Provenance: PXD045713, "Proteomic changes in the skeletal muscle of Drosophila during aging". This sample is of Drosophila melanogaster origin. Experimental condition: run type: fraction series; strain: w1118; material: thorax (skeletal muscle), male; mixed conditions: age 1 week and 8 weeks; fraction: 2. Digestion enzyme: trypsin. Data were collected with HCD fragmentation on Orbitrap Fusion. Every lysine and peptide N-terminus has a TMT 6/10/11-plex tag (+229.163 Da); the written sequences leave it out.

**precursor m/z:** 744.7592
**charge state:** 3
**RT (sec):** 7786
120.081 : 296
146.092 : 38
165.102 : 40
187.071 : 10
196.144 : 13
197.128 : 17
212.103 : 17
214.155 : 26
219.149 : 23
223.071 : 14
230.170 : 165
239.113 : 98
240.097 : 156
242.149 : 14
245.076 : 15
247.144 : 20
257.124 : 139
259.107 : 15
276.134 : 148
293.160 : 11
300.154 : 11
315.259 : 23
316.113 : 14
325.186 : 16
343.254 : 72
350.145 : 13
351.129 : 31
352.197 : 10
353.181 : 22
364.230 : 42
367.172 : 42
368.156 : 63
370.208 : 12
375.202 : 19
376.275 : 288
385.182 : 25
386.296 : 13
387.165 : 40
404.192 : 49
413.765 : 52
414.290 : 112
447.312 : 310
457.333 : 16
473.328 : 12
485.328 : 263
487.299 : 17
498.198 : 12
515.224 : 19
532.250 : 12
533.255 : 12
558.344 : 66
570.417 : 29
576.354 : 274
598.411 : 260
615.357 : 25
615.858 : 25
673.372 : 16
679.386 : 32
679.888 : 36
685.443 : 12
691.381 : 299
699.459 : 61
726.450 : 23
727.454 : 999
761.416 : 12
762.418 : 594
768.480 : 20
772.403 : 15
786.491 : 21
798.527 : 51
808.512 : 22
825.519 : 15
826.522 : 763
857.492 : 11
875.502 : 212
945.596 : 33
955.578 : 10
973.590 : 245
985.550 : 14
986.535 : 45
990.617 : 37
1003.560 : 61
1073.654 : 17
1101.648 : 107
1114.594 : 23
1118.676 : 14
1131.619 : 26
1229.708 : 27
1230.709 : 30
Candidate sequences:
1) LAAIEVFQQQIADEAK - high
Molecular formula: C95[13C]8H168N22[15N]2O30
Theoretical neutral mass: 2231.2567 Da
Matched intensity: 85%
Protein match: Protein nervous wreck (nwk, X2JAU8)
Position in protein: 105-120
Species: Drosophila melanogaster
Observed mass: 2231.256 Da
Labelled peaks: 376.275 [y1]; 447.312 [y2]; 576.354 [y3]; 691.381 [y4]; 762.418 [y5]; 875.502 [y6]; 1003.560 [y7]; 1131.619 [y8]; 343.254 [b1]; 414.290 [b2]; 485.328 [b3]; 598.411 [b4]; 727.454 [b5]; 826.522 [b6]; 973.590 [b7]; 1101.648 [b8]; 1229.708 [b9]; 558.344 [y3-H2O]; 673.372 [y4-H2O]; 857.492 [y6-H2O]; 985.550 [y7-H2O]; 986.535 [y7-NH3]; 1114.594 [y8-NH3]; 808.512 [b6-H2O]; 955.578 [b7-H2O]; 315.259 [a1]; 386.296 [a2]; 457.333 [a3]; 570.417 [a4]; 699.459 [a5]; 798.527 [a6]; 945.596 [a7]; 1073.654 [a8]; 187.071 [internal-AD]; 214.155 [internal-QI-CO]; 219.149 [internal-VF-CO]; 242.149 [internal-QI]; 245.076 [internal-DE]; 247.144 [internal-VF]; 257.124 [internal-QQ]; 276.134 [internal-FQ]; 300.154 [internal-IAD]; 316.113 [internal-ADE]; 370.208 [internal-QQI]; 375.202 [internal-VFQ]; 385.182 [internal-QQQ]; 404.192 [internal-FQQ]; 532.250 [internal-FQQQ]; 120.081 [imm. F]; 230.170 [cleaved tag]; 1230.709 [b9 iso1]